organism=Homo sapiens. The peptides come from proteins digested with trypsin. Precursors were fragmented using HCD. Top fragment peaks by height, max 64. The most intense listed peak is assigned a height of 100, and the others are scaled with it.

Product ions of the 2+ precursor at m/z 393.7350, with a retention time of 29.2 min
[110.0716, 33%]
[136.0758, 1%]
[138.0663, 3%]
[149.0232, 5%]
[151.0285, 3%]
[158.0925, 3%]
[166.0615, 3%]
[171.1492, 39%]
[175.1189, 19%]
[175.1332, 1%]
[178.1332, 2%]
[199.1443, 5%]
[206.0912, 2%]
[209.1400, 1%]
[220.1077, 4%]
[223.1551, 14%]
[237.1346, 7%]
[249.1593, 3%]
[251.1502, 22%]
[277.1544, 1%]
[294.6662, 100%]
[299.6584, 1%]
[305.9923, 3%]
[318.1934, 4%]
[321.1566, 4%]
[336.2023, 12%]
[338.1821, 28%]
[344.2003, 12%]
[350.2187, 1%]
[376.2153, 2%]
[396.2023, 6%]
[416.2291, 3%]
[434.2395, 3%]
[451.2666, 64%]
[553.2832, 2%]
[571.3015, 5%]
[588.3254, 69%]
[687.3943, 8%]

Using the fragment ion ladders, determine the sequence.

Precursor neutral mass is 785.455 Da (m/z 393.7350, charge state 2+).

The y ions, taken from the C-terminus, build up from water plus a proton (19.018):
y1 175.1189: +156.1011 = R
y2 338.1821: +163.0632 = Y
y3 451.2666: +113.0845 = L/I
y4 588.3254: +137.0588 = H
y5 687.3943: +99.0689 = V
From: last y ion; to: whole peptide (MH+); difference: 99.07 = V

b series, N-terminal end first, starting from the mass of a proton (1.007):
b2 199.1443: +198.1370 = perhaps V + V
b3 336.2023: +137.0580 = H
(MH+ - H2O) less the final b ion: 432.25 = an open gap

The spectrum is assigned to VVHLYR, calculated mass 785.455 Da. The steps do not tell L from I, so the letters chosen there are not shown by the ladders.

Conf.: 99%
Fragment ions: imm. H 110.0716 | imm. Y 136.0758 | y(1)-NH3 158.0925 | a(2) 171.1492 | y(1) 175.1189 | b(2) 199.1443 | int(VH-CO) 209.1400 | int(HL-CO) 223.1551 | int(VH) 237.1346 | int(LY-CO) 249.1593 | int(HL) 251.1502 | int(LY) 277.1544 | y(4)++ 294.6662 | b(3)-H2O 318.1934 | y(2)-NH3 321.1566 | b(3) 336.2023 | y(2) 338.1821 | y(5)++ 344.2003 | int(VHL) 350.2187 | y(3)-NH3 434.2395 | y(3) 451.2666 | y(4)-NH3 571.3015 | y(4) 588.3254 | y(5) 687.3943